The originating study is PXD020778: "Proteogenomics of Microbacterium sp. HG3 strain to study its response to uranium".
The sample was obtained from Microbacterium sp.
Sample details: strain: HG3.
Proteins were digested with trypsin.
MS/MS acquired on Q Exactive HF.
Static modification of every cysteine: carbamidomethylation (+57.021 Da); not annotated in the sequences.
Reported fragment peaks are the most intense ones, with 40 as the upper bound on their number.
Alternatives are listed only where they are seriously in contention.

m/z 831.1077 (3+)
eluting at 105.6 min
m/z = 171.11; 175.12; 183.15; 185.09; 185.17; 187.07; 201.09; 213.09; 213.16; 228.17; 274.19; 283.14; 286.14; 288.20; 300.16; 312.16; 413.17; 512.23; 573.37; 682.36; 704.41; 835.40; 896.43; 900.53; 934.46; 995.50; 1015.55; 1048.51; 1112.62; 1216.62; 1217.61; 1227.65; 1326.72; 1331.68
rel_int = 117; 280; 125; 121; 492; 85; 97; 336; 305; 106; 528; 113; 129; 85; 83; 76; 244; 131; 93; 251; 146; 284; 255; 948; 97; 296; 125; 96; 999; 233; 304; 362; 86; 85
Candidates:
1. VLAEAPDAEVVAVDPDPVMLATLR (confidence 99%)
Formula: C110H183N27O36S; Calculated monoisotopic mass: 2490.3040 Da; Error: -1.1 ppm; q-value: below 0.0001
Peak assignments: 171.11: internal VA, 175.12: y(1), 185.09: internal PD-28, 185.17: a(2), 187.07: internal DA, 201.09: internal AE, 213.09: internal PD, 213.16: b(2), 286.14: internal AVD, 288.20: y(2), 300.16: internal AEV, 312.16: internal VDP, 413.17: internal EAPD, 512.23: internal PDAEV, 573.37: y(5), 704.41: y(6), 896.43: b(9), 900.53: y(8), 995.50: b(10), 1015.55: y(9), 1112.62: y(10), 1227.65: y(11), 1326.72: y(12)